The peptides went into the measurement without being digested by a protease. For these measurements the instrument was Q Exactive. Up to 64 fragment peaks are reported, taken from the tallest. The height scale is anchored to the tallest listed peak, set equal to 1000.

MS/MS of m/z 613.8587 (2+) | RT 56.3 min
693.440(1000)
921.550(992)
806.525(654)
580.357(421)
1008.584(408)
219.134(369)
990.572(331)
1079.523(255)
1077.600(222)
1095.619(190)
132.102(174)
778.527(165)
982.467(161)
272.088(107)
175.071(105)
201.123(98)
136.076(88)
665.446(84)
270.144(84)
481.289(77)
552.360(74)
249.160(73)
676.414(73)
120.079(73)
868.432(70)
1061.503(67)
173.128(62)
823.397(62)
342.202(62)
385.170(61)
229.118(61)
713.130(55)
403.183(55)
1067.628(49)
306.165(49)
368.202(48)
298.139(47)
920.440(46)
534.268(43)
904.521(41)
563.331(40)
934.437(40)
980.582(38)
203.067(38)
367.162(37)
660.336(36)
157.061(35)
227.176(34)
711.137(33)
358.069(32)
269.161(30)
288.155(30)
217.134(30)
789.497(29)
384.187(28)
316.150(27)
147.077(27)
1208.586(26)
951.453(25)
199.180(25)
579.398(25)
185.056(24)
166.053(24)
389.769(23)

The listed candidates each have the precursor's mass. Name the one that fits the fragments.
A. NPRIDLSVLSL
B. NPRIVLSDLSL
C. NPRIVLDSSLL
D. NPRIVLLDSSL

Option D, NPRIVLLDSSL. Matched b and y ions per candidate: 6 for A, 9 for B, 7 for C and 11 for D.

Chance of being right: 0.99
What each peak is: 132.102 = y(1) | 147.077 = internal SS-28 | 157.061 = internal SS-18 | 175.071 = internal SS | 185.056 = internal DS-18 | 199.180 = internal LL-28 | 201.123 = y(2)-18 | 203.067 = internal DS | 219.134 = y(2) | 227.176 = internal LL | 229.118 = internal LD | 288.155 = y(3)-18 | 298.139 = internal LDS-18 | 306.165 = y(3) | 316.150 = internal LDS | 342.202 = internal LLD | 368.202 = b(3) | 403.183 = y(4)-18 | 481.289 = b(4) | 552.360 = a(5) | 563.331 = b(5)-17 | 579.398 = internal PRIVL | 580.357 = b(5) | 665.446 = a(6) | 676.414 = b(6)-17 | 693.440 = b(6) | 778.527 = a(7) | 789.497 = b(7)-17 | 806.525 = b(7) | 904.521 = b(8)-17 | 921.550 = b(8) | 980.582 = a(9) | 990.572 = b(9)-18 | 1008.584 = b(9) | 1077.600 = b(10)-18 | 1095.619 = b(10)